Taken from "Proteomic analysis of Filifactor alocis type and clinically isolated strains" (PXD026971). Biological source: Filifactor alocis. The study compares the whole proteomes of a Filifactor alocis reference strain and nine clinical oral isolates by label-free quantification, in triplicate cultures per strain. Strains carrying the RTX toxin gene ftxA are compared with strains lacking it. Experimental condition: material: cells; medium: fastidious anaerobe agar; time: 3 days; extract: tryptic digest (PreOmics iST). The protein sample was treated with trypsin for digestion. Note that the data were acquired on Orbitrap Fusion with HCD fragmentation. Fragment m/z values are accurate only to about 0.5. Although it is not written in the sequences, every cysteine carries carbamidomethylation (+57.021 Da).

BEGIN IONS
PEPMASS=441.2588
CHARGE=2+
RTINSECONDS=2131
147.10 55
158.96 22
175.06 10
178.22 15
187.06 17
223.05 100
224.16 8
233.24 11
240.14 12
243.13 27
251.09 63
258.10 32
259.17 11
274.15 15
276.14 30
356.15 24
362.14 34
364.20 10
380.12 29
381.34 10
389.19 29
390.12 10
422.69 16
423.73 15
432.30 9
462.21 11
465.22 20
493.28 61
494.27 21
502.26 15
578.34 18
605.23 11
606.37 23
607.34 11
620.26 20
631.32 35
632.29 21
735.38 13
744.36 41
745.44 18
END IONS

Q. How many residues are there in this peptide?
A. 7 residues.

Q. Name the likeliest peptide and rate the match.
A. HIELLEK
Confidence: 0.99

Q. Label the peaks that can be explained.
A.
147.10: y1
223.05: a2
251.09: b2
258.10: y2-H2O
276.14: y2
362.14: b3-H2O
380.12: b3
389.19: y3
390.12: y3+i
432.30: precursor-H2O^2
465.22: a4
493.28: b4
494.27: b4+i
502.26: y4
578.34: a5
606.37: b5
607.34: b5+i
631.32: y5
735.38: b6
744.36: y6
745.44: y6+i

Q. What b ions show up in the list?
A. b2, b3, b4, b5 and b6.

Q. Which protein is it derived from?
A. Aspartyl/glutamyl-tRNA(Asn/Gln) amidotransferase subunit B (gatB, D6GSC1), residues 232 to 238.

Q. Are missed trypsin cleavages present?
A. Missed sites: 0.

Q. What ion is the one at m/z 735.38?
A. mz=735.38; ion=b6; description=the first 6 residues (HIELLE), charge 1+